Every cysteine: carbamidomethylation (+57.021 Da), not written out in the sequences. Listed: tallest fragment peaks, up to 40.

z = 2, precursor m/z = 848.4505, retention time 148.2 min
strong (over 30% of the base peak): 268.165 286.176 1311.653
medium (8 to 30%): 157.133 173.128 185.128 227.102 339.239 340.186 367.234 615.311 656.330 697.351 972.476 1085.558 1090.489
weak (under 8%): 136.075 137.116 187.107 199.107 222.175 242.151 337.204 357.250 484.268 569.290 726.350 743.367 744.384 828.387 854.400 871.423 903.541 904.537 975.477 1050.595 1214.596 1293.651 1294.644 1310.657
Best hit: ALTVPELTQQMFDAK(+4)
Confidence: 0.99
Mods: a SILAC label on K15
Chemical formula: C75H118[2H]4N18O24S
Precursor error: +0.8 ppm
Share of listed intensity explained: 83%
Bond coverage: 12 of 14
Neutral mass: 1694.886 Da
Residues the ladder does not order: A1-L2, A14-K15
Peak labels:
- 157.133: a2+
- 185.128: b2+
- 199.107: internal-PE-CO
- 222.175: y2+
- 227.102: internal-PE
- 268.165: b3-H2O+
- 286.176: b3+
- 337.204: y3+
- 340.186: internal-PEL
- 367.234: b4-H2O+
- 484.268: y4+
- 569.290: internal-PELTQ
- 615.311: y5+
- 656.330: y11++
- 697.351: y12-NH3++
- 743.367: y6+
- 854.400: y7-NH3+
- 871.423: y7+
- 972.476: y8+
- 1085.558: y9+
- 1214.596: y10+
- 1293.651: y11-H2O+
- 1294.644: y11-H2O+ isotope
- 1311.653: y11+

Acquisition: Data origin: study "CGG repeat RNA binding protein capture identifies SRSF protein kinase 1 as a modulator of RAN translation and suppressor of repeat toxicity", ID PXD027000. The sample is from Homo sapiens. The sample: strain: HEK293T; material: cells; extract: FLAG pull-down of PP7-tagged RNA. The digesting enzyme was trypsin. MS2 spectra: HCD, acquired on Orbitrap Fusion.